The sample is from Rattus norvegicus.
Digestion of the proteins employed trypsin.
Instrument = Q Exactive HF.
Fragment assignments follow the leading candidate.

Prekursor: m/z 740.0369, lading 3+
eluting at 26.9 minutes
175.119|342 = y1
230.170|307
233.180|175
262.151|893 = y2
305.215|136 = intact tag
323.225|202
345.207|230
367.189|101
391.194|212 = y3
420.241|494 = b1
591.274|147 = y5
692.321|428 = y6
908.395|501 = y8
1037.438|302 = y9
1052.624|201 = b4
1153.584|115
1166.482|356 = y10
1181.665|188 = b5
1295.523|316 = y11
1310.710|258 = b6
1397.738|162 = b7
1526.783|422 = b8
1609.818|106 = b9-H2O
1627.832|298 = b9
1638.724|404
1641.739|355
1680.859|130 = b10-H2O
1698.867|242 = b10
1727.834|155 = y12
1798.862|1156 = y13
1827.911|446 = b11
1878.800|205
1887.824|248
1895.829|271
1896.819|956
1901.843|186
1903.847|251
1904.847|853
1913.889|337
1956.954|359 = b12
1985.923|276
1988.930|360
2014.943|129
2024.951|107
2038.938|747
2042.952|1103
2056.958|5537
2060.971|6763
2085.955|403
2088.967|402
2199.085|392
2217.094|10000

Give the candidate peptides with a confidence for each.
[TMTpro]-DAK[TMTpro]EEESETAEESR (99%)

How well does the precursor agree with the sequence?
By calculation the m/z is 740.0371, which means an error of -0.2 ppm.